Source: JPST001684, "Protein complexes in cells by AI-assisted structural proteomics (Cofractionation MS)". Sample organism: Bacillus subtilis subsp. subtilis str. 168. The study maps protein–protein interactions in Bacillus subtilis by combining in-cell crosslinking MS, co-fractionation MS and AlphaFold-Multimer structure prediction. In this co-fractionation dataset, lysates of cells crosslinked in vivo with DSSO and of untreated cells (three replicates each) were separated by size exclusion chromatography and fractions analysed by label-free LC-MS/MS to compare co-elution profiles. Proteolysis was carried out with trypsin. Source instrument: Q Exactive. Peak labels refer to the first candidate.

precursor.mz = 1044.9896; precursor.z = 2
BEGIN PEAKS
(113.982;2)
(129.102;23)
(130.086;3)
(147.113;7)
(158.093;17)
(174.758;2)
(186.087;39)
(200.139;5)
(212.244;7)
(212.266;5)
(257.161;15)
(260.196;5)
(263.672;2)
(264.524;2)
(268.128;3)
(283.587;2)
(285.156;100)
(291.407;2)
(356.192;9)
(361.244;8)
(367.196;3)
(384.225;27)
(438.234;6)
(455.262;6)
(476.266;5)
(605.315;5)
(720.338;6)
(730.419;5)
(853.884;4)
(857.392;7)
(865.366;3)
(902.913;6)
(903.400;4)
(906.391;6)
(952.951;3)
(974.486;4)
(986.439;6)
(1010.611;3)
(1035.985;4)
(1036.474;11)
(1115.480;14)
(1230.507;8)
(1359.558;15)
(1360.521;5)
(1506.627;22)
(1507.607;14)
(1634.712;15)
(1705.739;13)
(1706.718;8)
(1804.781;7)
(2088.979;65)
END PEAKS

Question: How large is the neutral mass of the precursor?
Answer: 2087.965 Da, the result of (m/z minus 1.00728) times 2.

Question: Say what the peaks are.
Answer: 147.113 -> y1 +K; 260.196 -> y2 +I; 361.244 -> y3 +T; 476.266 -> y4 +D; 605.315 -> y5 +E; 720.338 -> y6 +D; 857.392 -> y7 +H; 986.439 -> y8 +E; 1115.480 -> y9 +E; 1230.507 -> y10 +D; 1359.558 -> y11 +E; 1506.627 -> y12 +F; 1634.712 -> y13 +K; 1705.739 -> y14 +A; 902.913 -> y15(2+) +V; 186.087 -> b2 +NA; 285.156 -> b3 +V; 384.225 -> b4 +V; 455.262 -> b5 +A; 730.419 -> b7 +KF; 974.486 -> b9 +ED; 129.102 -> y1-H2O; 130.086 -> y1-NH3; 268.128 -> b3-NH3; 367.196 -> b4-NH3; 438.234 -> b5-NH3; 906.391 -> b16-H2O(2+); 158.093 -> a2; 257.161 -> a3; 1035.985 -> prec-H2O(2+); 1036.474 -> prec-NH3(2+); 2088.979 -> prec; 200.139 -> AK internal

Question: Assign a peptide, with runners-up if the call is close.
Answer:
1. NAVVAKFEDEEHDEDTIK (prob. 99%)

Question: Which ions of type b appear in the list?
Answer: b2, b3, b4, b5, b7 and b9.

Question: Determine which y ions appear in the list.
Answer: y1, y2, y3, y4, y5, y6, y7, y8, y9, y10, y11, y12, y13, y14 and y15.

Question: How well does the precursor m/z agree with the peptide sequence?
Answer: theoretical_mz=1044.9896; error=0.0 ppm.

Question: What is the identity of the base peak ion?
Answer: m/z 285.156 corresponds to b3, i.e. the first 3 residues (NAV), charge 1+.